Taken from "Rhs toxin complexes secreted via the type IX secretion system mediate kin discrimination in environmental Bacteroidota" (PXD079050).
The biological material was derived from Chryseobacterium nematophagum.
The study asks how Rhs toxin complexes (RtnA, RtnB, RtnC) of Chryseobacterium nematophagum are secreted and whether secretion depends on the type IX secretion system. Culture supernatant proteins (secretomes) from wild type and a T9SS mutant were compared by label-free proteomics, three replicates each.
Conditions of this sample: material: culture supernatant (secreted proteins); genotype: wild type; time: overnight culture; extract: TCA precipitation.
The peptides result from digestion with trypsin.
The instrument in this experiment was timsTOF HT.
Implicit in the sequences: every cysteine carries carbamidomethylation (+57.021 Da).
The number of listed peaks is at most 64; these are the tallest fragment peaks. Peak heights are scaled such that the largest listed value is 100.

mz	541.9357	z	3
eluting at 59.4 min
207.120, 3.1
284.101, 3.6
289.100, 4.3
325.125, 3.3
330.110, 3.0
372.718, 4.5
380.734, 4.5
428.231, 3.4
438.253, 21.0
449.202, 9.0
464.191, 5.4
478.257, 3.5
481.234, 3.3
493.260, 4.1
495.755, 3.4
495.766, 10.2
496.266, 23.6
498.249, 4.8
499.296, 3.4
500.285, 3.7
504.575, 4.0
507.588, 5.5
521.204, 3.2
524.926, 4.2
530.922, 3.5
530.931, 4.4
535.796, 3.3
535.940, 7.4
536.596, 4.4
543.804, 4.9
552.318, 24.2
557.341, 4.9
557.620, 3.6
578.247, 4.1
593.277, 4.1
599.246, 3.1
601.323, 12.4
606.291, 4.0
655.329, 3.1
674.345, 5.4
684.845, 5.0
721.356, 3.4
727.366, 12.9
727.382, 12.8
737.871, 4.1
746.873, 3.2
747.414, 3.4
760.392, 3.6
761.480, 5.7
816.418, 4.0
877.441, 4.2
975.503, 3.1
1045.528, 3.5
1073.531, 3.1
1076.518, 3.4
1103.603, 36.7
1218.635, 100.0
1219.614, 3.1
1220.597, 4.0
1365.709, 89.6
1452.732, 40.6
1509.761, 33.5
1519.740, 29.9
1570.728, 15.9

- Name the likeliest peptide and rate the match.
  NGSFDIDDRISLGSK
How sure: 99%

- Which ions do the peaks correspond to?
  1218.64 [y11] | 1365.71 [y12] | 1452.73 [y13] | 1103.60 [y10] | 1509.76 [y14] | 438.25 [y8 2+] | 495.77 [y9 2+] | 535.94 [p-H2O 3+] | 674.35 [y12-H2O 2+] | 380.73 [y7 2+] | 521.20 [b5] | 746.87 [y14-NH3 2+]

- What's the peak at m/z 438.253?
  m/z 438.253: y8 2+, the last 8 residues (DRISLGSK), charge 2+.